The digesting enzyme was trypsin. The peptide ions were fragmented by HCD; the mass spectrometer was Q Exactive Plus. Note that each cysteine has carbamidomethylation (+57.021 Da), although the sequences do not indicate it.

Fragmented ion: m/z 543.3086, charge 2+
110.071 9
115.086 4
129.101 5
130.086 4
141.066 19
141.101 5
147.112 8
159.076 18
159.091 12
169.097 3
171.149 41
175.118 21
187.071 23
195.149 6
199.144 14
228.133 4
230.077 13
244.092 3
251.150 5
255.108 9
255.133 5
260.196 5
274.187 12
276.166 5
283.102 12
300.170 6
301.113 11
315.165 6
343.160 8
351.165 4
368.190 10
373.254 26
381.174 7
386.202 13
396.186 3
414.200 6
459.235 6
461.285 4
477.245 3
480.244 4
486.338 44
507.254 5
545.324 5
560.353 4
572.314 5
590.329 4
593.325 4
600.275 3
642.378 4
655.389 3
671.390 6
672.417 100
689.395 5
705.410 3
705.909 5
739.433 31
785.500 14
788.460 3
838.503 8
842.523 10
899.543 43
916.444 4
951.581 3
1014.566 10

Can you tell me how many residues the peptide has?
Its length is 10 residues.

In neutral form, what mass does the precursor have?
1084.603 Da = 2 × (m/z − 1.00728).

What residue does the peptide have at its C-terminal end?
Arginine, written R.

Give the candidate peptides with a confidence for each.
ADGGLWLVVR
Probability correct: 0.99
Other candidates: none

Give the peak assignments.
a2: 159.076
imm. W: 159.091
y1: 175.118
b2: 187.071
int(GGL): 228.133
int(DGG): 230.077
b3: 244.092
y2: 274.187
b4-18: 283.102
int(LW): 300.170
b4: 301.113
int(DGGL): 343.160
y3: 373.254
a5: 386.202
b5-18: 396.186
b5: 414.200
y4: 486.338
b6: 600.275
y5-17: 655.389
y5: 672.417
y6: 785.500
y7: 842.523
y8: 899.543
y9: 1014.566
Further peaks fit a co-eluting peptide: VVEPLHLVPPADVLK, 3+, precursor 542.66. Ions: y1 147.112, b2 199.144, y2 260.196, y5 545.324, y6 642.378, y7 739.433, b7 788.460, y8 838.503, y9 951.581